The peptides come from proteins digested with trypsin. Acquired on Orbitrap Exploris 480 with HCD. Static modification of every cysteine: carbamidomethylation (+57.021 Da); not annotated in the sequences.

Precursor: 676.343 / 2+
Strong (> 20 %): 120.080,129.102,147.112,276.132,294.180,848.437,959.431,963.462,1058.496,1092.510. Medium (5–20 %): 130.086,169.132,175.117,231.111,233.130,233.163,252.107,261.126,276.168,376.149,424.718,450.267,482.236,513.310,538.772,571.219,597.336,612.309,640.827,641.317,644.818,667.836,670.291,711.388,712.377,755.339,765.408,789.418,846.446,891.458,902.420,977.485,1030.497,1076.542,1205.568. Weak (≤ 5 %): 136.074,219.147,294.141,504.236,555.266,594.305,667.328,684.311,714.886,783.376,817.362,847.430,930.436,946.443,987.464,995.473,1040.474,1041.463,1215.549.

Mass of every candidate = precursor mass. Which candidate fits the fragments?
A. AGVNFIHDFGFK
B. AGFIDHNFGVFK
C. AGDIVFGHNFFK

Answer: B
The number of matched b and y ions is 6 for A, 20 for B and 6 for C.

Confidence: 99%
Fragment matches: 120.080 is imm(F) | 129.102 is y1-H2O | 130.086 is y1-NH3 | 147.112 is y1 | 252.107 is internal HN | 276.132 is b3 | 276.168 is y2-H2O | 294.180 is y2 | 424.718 is y7^2 | 450.267 is y4 | 482.236 is y8^2 | 504.236 is b5 | 538.772 is y9^2 | 597.336 is y5 | 612.309 is y10^2 | 640.827 is y11^2 | 667.328 is p-H2O^2 | 667.836 is p-NH3^2 | 711.388 is y6 | 755.339 is b7 | 848.437 is y7 | 902.420 is b8 | 946.443 is y8-NH3 | 959.431 is b9 | 963.462 is y8 | 1030.497 is a10 | 1040.474 is b10-H2O | 1041.463 is b10-NH3 | 1058.496 is b10 | 1076.542 is y9 | 1205.568 is b11